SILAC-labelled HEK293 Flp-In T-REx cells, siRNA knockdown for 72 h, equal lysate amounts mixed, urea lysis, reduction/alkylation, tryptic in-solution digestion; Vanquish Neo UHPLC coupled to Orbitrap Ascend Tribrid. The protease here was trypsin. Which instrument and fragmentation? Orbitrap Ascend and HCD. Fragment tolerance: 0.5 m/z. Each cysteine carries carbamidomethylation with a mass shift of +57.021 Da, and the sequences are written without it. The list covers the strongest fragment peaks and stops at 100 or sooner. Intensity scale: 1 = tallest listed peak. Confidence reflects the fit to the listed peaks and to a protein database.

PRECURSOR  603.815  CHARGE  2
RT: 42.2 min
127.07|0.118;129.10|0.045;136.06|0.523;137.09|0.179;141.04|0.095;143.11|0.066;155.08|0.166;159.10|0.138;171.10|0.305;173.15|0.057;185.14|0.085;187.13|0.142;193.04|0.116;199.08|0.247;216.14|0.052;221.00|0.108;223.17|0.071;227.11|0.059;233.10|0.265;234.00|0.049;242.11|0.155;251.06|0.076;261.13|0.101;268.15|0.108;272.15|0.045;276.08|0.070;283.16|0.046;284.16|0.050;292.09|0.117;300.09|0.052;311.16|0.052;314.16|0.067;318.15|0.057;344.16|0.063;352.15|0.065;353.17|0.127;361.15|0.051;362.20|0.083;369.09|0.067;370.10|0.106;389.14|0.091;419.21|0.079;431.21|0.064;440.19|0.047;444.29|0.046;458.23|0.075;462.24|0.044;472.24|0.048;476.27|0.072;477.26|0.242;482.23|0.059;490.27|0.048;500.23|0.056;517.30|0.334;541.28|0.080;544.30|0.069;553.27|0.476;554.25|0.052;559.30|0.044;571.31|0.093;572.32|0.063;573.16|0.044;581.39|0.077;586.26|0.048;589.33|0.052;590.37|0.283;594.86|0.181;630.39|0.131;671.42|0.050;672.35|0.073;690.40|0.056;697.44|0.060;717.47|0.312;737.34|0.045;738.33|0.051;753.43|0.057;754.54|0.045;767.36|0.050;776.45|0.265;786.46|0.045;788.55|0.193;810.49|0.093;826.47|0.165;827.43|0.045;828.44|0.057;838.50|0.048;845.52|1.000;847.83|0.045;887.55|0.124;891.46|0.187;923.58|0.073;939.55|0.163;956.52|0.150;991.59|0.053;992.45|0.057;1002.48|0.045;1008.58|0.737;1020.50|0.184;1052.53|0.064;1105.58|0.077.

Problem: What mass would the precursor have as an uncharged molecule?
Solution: 1205.615 Da, obtained as 2 × (m/z − 1.00728).

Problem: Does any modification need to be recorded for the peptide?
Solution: Yes. On the peptide: a heavy SILAC label on K11.

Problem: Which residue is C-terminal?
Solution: Lysine, i.e. K.

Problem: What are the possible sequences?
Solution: TPYGASIFQSK[Label:13C(6)15N(2)]
Posterior probability: 99%

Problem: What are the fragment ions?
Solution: 136.06 is Imm-Y | 155.08 is y1 | 171.10 is a2 | 199.08 is b2 | 242.11 is y2 | 344.16 is b3-18 | 353.17 is y3-17 | 362.20 is b3 | 370.10 is y3 | 419.21 is b4 | 462.24 is a5 | 472.24 is b5-18 | 490.27 is b5 | 500.23 is y4-17 | 517.30 is y4 | 553.27 is y10^2 | 559.30 is b6-18 | 594.86 is p-18^2 | 630.39 is y5 | 672.35 is b7-18 | 690.40 is b7 | 717.47 is y6 | 788.55 is y7 | 828.44 is y8-17 | 845.52 is y8 | 991.59 is y9-17 | 1008.58 is y9 | 1052.53 is b10 | 1105.58 is y10

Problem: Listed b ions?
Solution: b2, b3, b4, b5, b7 and b10.

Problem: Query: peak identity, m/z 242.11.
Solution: The peak at m/z 242.11 belongs to y2, i.e. the last 2 residues (SK), charge 1+.

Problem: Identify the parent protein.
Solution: Transducin-like enhancer protein 1 (TLE1, Q04724), residues 727 to 737; it is shared, with other genes numbering 3.